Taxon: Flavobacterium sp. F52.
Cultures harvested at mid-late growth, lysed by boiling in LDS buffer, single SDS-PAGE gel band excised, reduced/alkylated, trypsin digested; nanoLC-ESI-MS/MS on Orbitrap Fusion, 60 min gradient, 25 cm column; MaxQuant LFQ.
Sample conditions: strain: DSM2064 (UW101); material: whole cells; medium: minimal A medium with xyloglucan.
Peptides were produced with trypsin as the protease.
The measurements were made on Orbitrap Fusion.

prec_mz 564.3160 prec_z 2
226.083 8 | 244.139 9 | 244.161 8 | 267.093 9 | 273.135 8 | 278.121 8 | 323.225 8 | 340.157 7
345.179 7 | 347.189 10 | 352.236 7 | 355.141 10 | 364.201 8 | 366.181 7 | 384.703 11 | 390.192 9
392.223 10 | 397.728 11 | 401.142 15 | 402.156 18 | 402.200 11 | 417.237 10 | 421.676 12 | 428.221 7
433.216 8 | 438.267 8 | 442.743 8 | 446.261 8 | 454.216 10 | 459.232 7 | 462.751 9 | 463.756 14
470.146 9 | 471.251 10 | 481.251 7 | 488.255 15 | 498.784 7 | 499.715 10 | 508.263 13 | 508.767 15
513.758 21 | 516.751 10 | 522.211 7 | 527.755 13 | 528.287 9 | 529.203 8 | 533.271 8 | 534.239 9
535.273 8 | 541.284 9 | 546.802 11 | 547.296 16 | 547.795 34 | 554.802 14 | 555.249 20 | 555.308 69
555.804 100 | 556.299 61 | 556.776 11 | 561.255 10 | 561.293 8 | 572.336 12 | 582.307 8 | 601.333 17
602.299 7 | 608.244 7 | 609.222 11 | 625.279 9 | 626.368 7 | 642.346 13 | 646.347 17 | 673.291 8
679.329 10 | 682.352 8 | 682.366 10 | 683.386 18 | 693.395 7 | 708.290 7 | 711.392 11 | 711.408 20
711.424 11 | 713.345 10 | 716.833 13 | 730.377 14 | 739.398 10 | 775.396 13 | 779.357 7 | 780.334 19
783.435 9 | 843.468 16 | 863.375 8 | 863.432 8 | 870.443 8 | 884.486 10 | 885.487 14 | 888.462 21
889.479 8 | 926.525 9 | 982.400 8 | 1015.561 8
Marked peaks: {"y4": 488.255, "y5": 601.333, "y6": 730.377, "y7": 843.468, "b6": 711.408, "y6-17": 713.345, "b6-18": 693.395, "parent-18(2+)": 555.308, "parent-17(2+)": 555.804}
Sequence: QRLELAQNR
Confidence in the match: near certain
Neutral mass: 1126.617 Da
Order not fixed by the main ion series: Q1-R2, Q7-R9